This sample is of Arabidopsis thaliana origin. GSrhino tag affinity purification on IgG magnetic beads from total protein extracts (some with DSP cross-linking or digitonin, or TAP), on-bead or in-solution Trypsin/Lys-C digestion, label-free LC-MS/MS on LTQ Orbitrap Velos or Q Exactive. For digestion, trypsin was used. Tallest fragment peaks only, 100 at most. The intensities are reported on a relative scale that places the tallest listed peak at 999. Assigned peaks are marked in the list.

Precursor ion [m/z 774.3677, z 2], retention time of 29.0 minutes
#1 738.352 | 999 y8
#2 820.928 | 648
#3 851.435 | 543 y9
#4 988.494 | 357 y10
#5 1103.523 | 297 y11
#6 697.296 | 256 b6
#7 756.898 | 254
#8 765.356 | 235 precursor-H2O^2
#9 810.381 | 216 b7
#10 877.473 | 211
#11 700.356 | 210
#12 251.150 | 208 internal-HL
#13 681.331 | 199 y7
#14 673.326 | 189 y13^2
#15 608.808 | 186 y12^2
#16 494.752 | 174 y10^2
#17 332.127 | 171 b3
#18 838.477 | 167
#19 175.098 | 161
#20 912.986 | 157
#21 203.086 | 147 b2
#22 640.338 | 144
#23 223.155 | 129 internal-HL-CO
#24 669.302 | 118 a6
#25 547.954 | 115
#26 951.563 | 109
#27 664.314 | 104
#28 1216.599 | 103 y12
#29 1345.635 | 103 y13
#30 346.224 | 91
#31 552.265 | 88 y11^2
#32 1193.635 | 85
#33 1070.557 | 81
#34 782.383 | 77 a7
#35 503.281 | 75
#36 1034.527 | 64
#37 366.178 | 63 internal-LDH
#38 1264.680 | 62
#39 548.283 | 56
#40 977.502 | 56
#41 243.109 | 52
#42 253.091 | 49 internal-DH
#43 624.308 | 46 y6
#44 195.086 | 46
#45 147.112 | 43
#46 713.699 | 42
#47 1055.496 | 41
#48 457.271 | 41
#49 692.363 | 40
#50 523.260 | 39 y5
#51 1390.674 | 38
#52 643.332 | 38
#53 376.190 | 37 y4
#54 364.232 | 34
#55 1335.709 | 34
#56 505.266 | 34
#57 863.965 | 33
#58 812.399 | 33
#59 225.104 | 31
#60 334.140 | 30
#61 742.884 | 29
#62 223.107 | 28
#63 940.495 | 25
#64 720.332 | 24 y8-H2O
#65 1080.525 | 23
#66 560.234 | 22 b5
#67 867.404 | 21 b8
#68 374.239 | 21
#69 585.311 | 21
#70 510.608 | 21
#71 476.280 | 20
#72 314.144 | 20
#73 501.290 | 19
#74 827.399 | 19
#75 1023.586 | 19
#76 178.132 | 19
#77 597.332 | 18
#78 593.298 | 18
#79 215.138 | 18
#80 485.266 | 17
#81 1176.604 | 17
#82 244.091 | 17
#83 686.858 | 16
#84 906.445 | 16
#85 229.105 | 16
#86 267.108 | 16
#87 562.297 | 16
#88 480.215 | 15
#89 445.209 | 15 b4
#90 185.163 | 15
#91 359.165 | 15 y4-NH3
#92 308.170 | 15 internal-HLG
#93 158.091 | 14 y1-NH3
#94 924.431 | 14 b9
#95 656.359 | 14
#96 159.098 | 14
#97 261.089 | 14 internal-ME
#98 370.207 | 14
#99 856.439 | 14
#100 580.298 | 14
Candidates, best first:
1) AMELDHLGGTFGGSR [almost certain, 99%]
Modified residues: none
Chemical formula: C65H102N20O22S
Precursor error: +0.7 ppm
Explained intensity: 56%
Cleavages seen: 10 of 14
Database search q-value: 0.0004
Observed mass: 1546.721 Da
Residues whose order the peaks leave open: A1-M2, G12-R15